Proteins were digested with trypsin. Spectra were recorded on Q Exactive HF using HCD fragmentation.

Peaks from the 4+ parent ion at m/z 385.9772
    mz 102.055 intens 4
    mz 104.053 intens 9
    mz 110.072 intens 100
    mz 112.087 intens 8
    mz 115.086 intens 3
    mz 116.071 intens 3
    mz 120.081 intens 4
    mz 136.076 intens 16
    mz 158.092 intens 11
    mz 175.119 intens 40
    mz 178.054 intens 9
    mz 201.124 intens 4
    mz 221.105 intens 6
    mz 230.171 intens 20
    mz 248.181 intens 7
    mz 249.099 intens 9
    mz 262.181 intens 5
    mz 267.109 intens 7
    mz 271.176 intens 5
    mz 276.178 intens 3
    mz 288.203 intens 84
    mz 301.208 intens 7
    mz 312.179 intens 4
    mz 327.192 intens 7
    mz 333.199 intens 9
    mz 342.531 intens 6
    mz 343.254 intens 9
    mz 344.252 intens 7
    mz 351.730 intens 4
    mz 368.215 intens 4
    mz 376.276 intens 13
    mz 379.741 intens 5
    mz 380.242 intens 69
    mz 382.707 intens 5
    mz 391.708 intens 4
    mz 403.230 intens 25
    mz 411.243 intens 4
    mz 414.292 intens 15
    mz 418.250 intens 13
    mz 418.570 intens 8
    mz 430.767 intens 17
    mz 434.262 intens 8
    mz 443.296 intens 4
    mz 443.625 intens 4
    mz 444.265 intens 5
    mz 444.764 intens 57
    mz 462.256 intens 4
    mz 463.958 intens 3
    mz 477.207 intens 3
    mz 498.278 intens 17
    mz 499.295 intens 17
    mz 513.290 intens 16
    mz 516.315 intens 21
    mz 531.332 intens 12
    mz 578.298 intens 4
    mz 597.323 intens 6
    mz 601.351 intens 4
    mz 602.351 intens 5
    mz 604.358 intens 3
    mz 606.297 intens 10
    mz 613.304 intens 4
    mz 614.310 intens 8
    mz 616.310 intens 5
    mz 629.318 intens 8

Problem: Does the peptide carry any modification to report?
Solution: Yes, the peptide has a TMT 6/10/11-plex tag on the N-terminus and a TMT 6/10/11-plex tag on K2.

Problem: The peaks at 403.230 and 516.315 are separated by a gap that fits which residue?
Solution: Taking the difference yields 113.085, in agreement with leucine or isoleucine (L/I), residue mass 113.084.

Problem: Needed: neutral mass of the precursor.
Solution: Computed: 1539.880 Da. Method: (m/z − 1.00728) × 4.

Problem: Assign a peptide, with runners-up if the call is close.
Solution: (+229.16)-GK(+229.16)DEHLDIR (prob. 99%)

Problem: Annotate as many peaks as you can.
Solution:
  110.07 immonium H
  288.20 y2
  380.24 b3 2+
  444.76 b4 2+
  175.12 y1
  403.23 y3
  516.32 y4
  230.17 cleaved tag
  513.29 b5 2+
  158.09 y1-NH3
  249.10 internal EH-H2O
  418.57 b7 3+
  112.09 immonium R-NH3
  327.19 y5 2+
  267.11 internal EH
  342.53 b5 3+
  382.71 y6-H2O 2+
  271.18 y2-NH3
  391.71 y6 2+
  102.06 immonium E

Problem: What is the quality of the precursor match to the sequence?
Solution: The theoretical m/z is 385.9766, which gives an error of +1.4 ppm.

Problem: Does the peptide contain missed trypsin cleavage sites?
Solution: 1, C-terminal to K2.